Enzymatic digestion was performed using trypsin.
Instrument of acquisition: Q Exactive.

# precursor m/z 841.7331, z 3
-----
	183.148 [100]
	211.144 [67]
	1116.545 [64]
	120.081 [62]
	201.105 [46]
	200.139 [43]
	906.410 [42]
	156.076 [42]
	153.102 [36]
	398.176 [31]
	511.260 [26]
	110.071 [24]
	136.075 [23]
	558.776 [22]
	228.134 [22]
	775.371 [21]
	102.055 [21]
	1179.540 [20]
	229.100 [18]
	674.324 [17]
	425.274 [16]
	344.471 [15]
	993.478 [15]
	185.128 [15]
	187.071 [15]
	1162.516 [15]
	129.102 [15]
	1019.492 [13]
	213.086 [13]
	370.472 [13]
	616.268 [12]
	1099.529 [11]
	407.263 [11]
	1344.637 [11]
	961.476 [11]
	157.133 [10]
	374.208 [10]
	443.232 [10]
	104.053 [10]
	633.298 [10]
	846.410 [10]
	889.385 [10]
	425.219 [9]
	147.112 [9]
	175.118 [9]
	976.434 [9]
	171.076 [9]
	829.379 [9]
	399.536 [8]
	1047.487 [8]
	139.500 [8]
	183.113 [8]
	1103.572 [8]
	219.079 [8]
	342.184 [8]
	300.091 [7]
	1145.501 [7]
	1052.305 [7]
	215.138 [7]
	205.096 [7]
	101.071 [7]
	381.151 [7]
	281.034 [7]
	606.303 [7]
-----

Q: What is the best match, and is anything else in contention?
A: NLGQGYVNFGEPMPLMTYLNQH (prob. 99%)

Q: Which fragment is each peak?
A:
* 183.148 = internal-PL-28
* 211.144 = internal-PL
* 1116.545 = y9
* 120.081 = immonium F
* 201.105 = internal-PM-28
* 200.139 = a2
* 906.410 = y7
* 156.076 = y1
* 398.176 = y3
* 511.260 = y4
* 110.071 = immonium H
* 136.075 = immonium Y
* 558.776 = y9(2+)
* 228.134 = b2
* 775.371 = y6
* 102.055 = immonium E
* 1179.540 = b11
* 229.100 = internal-PM
* 674.324 = y5
* 993.478 = b9
* 187.071 = internal-GE
* 1162.516 = b11-17
* 1019.492 = y8
* 616.268 = b6-17
* 1099.529 = y9-17
* 1344.637 = y11
* 443.232 = internal-PLMT
* 104.053 = immonium M
* 633.298 = b6
* 846.410 = b8
* 889.385 = y7-17
* 829.379 = b8-17
* 342.184 = internal-MPL
* 205.096 = internal-FG
* 101.071 = immonium Q
* 381.151 = y3-17

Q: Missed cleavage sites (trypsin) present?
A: No missed sites.